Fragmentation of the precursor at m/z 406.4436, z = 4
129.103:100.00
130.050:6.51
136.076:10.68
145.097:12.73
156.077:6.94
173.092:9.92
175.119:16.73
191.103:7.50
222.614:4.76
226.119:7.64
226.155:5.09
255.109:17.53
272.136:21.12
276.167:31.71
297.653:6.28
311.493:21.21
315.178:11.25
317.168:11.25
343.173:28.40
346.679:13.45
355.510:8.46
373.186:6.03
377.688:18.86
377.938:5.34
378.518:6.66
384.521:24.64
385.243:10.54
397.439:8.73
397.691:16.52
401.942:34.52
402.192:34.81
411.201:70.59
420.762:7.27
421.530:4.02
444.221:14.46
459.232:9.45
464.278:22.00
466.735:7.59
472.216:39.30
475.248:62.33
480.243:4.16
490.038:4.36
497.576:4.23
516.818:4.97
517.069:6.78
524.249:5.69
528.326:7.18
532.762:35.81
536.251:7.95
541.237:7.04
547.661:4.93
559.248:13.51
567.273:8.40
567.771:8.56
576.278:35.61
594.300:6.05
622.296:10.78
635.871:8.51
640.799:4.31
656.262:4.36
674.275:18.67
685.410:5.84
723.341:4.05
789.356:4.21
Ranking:
1. DRAESDKERMETR: very strong, 99%
Modified residues: none
Chemical formula: C62H107N23O26S
Monoisotopic mass: 1621.7478 Da
Intensity explained: 63%
Cleavages seen: 11 of 12
Precursor neutral mass: 1621.745 Da
Order not shown by the fragments: M10-E11
Interpreted peaks: 175.119 -> y1 | 255.109 -> b2-NH3 | 272.136 -> b2 | 276.167 -> y2 | 315.178 -> a3 | 317.168 -> y7+++ | 343.173 -> b3 | 346.679 -> y5++ | 355.510 -> y8+++ | 377.688 -> y12++++ | 377.938 -> y12++++ iso1 | 384.521 -> y9+++ | 401.942 -> precursor-H2O++++ | 402.192 -> precursor-NH3++++ | 411.201 -> y6++ | 444.221 -> a4 | 466.735 -> y7-NH3++ | 472.216 -> b4 | 475.248 -> y7++ | 524.249 -> y8-NH3++ | 532.762 -> y8++ | 536.251 -> y4 | 541.237 -> b5-H2O | 559.248 -> b5 | 567.273 -> y9-H2O++ | 567.771 -> y9-NH3++ | 576.278 -> y9++ | 640.799 -> y10++ | 656.262 -> b6-H2O | 674.275 -> b6

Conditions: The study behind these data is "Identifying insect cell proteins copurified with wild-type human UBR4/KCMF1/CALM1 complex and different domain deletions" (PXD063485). Sample from Trichoplusia ni. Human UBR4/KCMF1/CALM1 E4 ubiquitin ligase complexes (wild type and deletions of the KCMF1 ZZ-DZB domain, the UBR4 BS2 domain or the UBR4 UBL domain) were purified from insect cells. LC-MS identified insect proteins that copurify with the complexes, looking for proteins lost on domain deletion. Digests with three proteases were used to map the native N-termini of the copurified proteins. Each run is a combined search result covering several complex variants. Experimental condition: strain: High Five cells; material: purified recombinant human UBR4/KCMF1/CALM1 complex with copurified insect proteins; extract: HisTrap affinity and size-exclusion purification. Proteins were subjected to digestion with Asp-N. The measurements used Orbitrap Exploris 480 as the mass spectrometer and HCD for fragmentation.